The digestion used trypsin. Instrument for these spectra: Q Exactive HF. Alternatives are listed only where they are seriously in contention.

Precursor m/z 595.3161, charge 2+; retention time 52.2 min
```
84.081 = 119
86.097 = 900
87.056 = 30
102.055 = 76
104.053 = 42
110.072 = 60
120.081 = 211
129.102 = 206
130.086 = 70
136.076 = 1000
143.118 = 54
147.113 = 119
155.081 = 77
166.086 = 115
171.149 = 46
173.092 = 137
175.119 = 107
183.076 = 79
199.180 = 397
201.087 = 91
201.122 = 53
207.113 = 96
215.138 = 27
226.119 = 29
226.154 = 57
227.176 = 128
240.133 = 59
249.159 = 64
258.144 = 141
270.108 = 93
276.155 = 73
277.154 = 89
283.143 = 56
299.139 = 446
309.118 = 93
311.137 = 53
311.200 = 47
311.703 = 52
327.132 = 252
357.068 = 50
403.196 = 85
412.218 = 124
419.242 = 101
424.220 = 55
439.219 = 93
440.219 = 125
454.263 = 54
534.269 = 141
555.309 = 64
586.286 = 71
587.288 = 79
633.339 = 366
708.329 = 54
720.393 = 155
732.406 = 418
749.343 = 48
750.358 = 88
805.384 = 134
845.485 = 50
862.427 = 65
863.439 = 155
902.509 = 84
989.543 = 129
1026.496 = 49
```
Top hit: EASGLVVDMIR
Assignment confidence: very strong
Modifications: none
Precursor mass error: +0.3 ppm
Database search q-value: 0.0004
Order taken from the database: E1-A2, M9-I10
Ions assigned:
y1 +R: 175.119
y3 +MI: 419.242
y4 +D: 534.269
y5 +V: 633.339
y6 +V: 732.406
y7 +L: 845.485
y8 +G: 902.509
y9 +S: 989.543
b2 +EA: 201.087
b2-H2O: 183.076
b3-H2O: 270.108
b4-H2O: 327.132
a1: 102.055
a2: 173.092
internal SGL-H2O: 240.133
internal SGL: 258.144
L/I immonium: 86.097
M immonium: 104.053